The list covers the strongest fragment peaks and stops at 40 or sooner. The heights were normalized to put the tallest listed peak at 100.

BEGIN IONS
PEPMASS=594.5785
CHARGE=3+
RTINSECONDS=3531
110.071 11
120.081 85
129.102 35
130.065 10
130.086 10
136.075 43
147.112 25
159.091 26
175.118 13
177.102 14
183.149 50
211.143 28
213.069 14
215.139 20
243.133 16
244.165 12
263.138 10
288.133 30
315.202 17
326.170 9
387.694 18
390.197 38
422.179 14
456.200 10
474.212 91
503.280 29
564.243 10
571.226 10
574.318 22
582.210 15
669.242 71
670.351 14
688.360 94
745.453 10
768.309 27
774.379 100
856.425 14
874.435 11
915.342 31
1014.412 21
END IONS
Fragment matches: immonium H at 110.071 | immonium F at 120.081 | y1 at 175.118 | a2 at 213.069 | y3 at 422.179 | y4 at 582.210 | y5 at 669.242 | y6 at 768.309 | b7 at 915.342 | b8 at 1014.412
Candidate sequences:
- C[Pyro-carbamidomethyl]PFFDHQVVSC[Carbamidomethyl]SC[Carbamidomethyl]R [0.35]
Observed mass: 1780.714 Da

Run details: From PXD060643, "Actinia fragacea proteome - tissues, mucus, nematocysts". This sample is of Actinia fragacea origin. Sample details: material: nematocysts; extract: SDT buffer protein extract, trypsin digest. Digested with trypsin. Source instrument: Q Exactive HF.